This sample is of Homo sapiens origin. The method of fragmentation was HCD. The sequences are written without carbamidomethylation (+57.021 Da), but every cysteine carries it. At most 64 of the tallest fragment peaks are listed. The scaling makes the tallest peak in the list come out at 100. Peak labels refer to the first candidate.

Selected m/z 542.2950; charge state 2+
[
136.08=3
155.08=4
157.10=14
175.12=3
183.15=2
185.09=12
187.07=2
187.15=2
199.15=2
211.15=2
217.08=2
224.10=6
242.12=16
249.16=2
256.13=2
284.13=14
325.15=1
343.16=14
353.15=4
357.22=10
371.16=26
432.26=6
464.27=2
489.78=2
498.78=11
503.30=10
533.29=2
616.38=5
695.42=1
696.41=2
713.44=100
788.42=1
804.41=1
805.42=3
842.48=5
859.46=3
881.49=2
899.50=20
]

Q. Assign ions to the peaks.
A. {"175.12": "y1 +R", "432.26": "y4 +GTV", "503.30": "y5 +A", "616.38": "y6 +L", "713.44": "y7 +P", "357.22": "y7++", "842.48": "y8 +E", "899.50": "y9 +G", "498.78": "y10++ +P", "185.09": "b2 +SP", "242.12": "b3 +G", "371.16": "b4 +E", "695.42": "y7-H2O", "696.41": "y7-NH3", "881.49": "y9-H2O", "489.78": "y10-H2O++", "224.10": "b3-H2O", "353.15": "b4-H2O", "157.10": "a2", "343.16": "a4", "533.29": "p-H2O++", "155.08": "internal PG", "183.15": "internal PL-CO", "187.07": "internal GE", "211.15": "internal PL", "284.13": "internal PGE"}

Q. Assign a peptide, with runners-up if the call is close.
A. SPGEPLAGTVR
Estimated confidence: high, 99%
Lower-ranked matches: none found

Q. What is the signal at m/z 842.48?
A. Peak at m/z 842.48, assigned y8: the last 8 residues (EPLAGTVR), charge 1+.

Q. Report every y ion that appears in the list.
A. y1, y4, y5, y6, y7, y8, y9 and y10.

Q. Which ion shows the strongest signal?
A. Peak m/z 713.44 -> y7: the last 7 residues (PLAGTVR), charge 1+.

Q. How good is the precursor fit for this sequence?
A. Compared with the calculated m/z (542.2933), the error amounts to +3.2 ppm.